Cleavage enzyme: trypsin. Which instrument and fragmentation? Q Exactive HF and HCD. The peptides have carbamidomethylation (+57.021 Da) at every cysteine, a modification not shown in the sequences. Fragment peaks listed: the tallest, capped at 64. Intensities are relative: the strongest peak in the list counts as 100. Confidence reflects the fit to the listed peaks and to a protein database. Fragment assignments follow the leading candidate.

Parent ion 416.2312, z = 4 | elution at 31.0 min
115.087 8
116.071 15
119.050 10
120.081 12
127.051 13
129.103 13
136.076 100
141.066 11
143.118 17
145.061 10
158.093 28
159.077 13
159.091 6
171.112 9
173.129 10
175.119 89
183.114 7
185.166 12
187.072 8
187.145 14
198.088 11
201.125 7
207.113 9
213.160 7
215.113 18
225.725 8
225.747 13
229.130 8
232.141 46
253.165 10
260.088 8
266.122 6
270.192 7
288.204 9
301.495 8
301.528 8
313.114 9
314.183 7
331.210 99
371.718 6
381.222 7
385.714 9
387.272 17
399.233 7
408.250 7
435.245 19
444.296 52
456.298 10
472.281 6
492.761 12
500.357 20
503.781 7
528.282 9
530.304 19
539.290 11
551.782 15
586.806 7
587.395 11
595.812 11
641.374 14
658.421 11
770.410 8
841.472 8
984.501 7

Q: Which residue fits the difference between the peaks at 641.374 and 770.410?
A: The gap equals 129.036 and corresponds to glutamate (E), which has a residue mass of 129.043.

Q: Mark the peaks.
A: y1+ = 175.119; y2+ = 232.141; y3+ = 331.210; y4+ = 444.296; b2+ = 270.192; b6+ = 641.374; b7+ = 770.410; b7++ = 385.714; b8++ = 435.245; b9+ = 984.501; b9++ = 492.761; b10++ = 528.282; y1-NH3+ = 158.093; y2-NH3+ = 215.113; y3-NH3+ = 314.183; b2-NH3+ = 253.165; internal GE-CO = 159.077; internal IV-CO = 185.166; internal GE = 187.072; internal IV = 213.160; immonium Y = 136.076

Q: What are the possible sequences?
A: LRGEGKEVDAYIVGR
Match probability: 0.99
Lower-ranked matches: none close

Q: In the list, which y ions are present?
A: y1, y2, y3 and y4.

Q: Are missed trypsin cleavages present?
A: No cut occurred after R2 and K6, so the count is 2.